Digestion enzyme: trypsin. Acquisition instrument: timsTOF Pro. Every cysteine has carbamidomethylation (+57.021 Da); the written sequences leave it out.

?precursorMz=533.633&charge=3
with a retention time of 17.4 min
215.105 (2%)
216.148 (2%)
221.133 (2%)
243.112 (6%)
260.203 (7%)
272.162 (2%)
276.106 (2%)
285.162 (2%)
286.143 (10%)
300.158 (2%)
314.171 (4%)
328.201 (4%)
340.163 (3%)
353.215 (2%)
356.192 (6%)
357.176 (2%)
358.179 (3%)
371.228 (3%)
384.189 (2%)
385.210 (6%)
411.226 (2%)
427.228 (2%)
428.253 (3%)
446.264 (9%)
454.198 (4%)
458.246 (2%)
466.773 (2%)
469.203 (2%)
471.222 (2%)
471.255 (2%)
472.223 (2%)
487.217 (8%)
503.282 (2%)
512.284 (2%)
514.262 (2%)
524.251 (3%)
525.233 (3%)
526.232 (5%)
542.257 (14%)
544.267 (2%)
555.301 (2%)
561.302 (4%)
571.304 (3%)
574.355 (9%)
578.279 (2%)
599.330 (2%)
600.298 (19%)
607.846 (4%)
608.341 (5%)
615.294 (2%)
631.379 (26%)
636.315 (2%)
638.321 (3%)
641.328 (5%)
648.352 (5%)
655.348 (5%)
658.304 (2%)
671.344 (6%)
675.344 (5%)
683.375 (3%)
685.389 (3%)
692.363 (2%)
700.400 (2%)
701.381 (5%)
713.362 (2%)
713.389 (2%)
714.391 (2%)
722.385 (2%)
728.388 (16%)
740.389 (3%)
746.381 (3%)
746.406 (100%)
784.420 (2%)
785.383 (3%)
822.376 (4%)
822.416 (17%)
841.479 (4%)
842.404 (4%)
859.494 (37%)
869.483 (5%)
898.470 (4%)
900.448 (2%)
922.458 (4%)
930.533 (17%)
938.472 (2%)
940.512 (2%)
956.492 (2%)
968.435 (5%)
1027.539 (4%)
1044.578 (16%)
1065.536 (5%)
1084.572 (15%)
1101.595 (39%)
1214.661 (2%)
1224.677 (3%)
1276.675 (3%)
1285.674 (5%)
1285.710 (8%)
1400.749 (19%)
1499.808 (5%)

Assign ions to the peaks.
446.264 (y4); 574.355 (y5 +K); 631.379 (y6 +G); 746.406 (y7 +D); 859.494 (y8 +I); 930.533 (y9 +A); 1044.578 (y10 +N); 1101.595 (y11 +G); 1214.661 (y12 +L); 607.846 (y12++); 1285.710 (y13 +A); 1400.749 (y14 +D); 1499.808 (y15 +V); 314.171 (b3 +VVD); 385.210 (b4 +A); 740.389 (b8); 371.228 (y3-H2O); 428.253 (y4-H2O); 728.388 (y7-H2O); 841.479 (y8-H2O); 1027.539 (y10-NH3); 1084.572 (y11-NH3); 599.330 (y12-NH3++); 692.363 (y14-NH3++); 722.385 (b8-H2O); 215.105 (int(VD)); 300.158 (int(DAL)); 356.192 (int(ALGN)); 357.176 (int(DALG))

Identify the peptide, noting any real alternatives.
VVDALGNAIDGKGEIK
Probability: 0.99

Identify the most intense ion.
That's y7 at m/z 746.406, in other words the last 7 residues (DGKGEIK), charge 1+.

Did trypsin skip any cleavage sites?
Missed cleavages: 1; C-terminal to K12.

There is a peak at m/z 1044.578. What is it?
Peak m/z 1044.578 -> y10: the last 10 residues (NAIDGKGEIK), charge 1+.